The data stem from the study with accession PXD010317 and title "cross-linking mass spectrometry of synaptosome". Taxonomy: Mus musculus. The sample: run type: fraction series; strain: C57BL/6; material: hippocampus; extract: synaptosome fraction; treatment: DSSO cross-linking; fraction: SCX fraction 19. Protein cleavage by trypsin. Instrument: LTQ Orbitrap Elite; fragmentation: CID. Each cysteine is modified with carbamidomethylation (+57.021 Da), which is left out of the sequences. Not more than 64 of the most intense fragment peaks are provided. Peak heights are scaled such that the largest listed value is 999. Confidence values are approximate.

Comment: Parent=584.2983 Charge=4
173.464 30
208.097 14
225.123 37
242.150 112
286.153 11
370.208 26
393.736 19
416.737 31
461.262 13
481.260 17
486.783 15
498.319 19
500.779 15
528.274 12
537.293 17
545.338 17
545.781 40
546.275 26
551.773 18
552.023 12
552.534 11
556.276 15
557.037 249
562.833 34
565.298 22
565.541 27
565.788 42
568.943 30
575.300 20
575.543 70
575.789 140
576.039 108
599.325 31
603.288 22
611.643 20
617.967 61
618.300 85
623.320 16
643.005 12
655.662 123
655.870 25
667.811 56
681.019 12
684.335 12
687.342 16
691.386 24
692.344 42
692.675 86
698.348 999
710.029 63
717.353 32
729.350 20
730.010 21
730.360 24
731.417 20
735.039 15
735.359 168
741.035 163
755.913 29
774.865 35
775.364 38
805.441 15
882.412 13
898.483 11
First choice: LQQLFRDVEDEETWIREK (99%)
Mods: none
Formula: C103H160N28O34
Theoretical neutral mass: 2333.1652 Da
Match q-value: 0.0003
Protein match: Spectrin alpha chain, non-erythrocytic 1 (Sptan1, P16546)
Residues: 786-803
Organism: Mus musculus
Observed mass: 2333.164 Da
Assignments:
225.123 b2-NH3
242.150 b2
286.153 internal RE
370.208 b3
393.736 b6++
416.737 y6++
481.260 y7++
500.779 b8++
545.338 y4
545.781 y8++
565.298 b9++
568.943 y13+++
603.288 y9++
617.967 y14+++
618.300 y14+++ 13C
655.662 y15+++
667.811 y10++
687.342 b11++
698.348 y16+++
717.353 y11++
731.417 y5
741.035 y17+++
774.865 y12++
775.364 y12++ 13C